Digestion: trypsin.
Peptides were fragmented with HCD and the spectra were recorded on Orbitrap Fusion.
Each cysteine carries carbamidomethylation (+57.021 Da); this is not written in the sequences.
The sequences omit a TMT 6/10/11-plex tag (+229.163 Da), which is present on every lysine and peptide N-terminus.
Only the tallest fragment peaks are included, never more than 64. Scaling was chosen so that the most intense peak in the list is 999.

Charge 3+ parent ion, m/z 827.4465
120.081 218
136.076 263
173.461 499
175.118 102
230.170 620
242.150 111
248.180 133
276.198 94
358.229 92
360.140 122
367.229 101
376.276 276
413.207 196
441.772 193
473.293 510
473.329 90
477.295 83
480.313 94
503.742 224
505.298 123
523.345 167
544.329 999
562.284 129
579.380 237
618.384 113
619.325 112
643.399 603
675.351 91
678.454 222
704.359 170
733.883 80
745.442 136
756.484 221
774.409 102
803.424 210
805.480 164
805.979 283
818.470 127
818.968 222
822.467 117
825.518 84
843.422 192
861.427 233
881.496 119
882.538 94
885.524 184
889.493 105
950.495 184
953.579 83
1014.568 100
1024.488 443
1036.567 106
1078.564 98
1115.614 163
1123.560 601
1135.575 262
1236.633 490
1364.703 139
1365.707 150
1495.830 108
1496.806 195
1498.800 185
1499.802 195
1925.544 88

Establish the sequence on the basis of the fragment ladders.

The precursor ion (m/z 827.4465, charge 3+) has a neutral mass of 2479.318 Da.

The y series goes from the C-terminus, and its starting value is water plus a proton (19.018):
y1 175.118: +156.100 = R
y ion 704.359: +529.241 = an unresolved gap
y ion 803.424: +99.065 = V
y ion 950.495: +147.071 = F
y ion 1078.564: +128.069 = Q
y ion 1135.575: +57.011 = G
y ion 1236.633: +101.058 = T
Step from the final y ion to the whole peptide (MH+): 1243.69 = an unresolved gap

From a start of one proton (1.007), the b ions read from the N-terminal end:
b1 367.229: +366.222 = H with the terminal +229.16
b2 480.313: +113.084 = L/I
b3 579.380: +99.067 = V
b4 678.454: +99.074 = V
b5 825.518: +147.064 = F
b6 882.538: +57.020 = G
b7 953.579: +71.041 = A

Joining the ladders at b 953.579 and y 1236.633: 291.12 = a gap that fits Q + Y (order open)

From these steps alone: HLVVFGA[291.12]TGQFV[529.241]R. L stands for leucine or isoleucine, which have the same mass.

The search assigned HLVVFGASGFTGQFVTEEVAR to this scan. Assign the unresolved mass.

The gap of 291.12 is SGF, calculated 291.122.
The gap of 529.241 is TEEVA, calculated 529.238.
The peptide's calculated mass is 2479.306 Da.

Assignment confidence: secure
Fragment matches:
230.17 cleaved tag
1236.63 y11
1135.58 y10
579.38 b3
678.45 b4
120.08 imm(F)
803.42 y7
441.77 b6^2
950.50 y8
704.36 y6
360.14 int. TEE
175.12 y1
367.23 b1
1078.56 y9
480.31 b2
882.54 b6
825.52 b5
477.30 b7^2
953.58 b7